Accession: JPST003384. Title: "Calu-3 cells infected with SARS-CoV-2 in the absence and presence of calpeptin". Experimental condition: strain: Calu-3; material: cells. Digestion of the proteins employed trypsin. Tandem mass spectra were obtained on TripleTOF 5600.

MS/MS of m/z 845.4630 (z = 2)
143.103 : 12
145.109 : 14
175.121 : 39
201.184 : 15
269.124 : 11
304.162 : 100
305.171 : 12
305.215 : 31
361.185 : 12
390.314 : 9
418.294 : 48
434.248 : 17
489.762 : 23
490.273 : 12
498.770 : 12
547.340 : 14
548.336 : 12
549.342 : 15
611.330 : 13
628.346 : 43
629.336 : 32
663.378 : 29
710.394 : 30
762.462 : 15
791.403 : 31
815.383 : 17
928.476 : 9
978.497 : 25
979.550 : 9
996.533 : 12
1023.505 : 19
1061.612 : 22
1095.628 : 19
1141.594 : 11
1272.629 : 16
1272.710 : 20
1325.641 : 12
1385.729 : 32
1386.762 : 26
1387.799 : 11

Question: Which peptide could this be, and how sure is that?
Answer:
- [iTRAQ8plex]-IMNVIGEPIDER (prob. 99%)

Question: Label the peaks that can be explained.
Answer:
- 175.121: y1
- 304.162: y2
- 305.215: cleaved tag
- 418.294: b1
- 549.342: b2
- 629.336: y5
- 663.378: b3
- 762.462: b4
- 815.383: y7
- 928.476: y8
- 1061.612: b7
- 1141.594: y10
- 1272.629: y11
- 1386.762: b10

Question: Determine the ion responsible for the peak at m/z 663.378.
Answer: Ion b3 is the peak at m/z 663.378: the first 3 residues (IMN), charge 1+.

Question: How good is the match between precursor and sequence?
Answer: Calculation gives m/z 845.4610, hence an error of +2.4 ppm.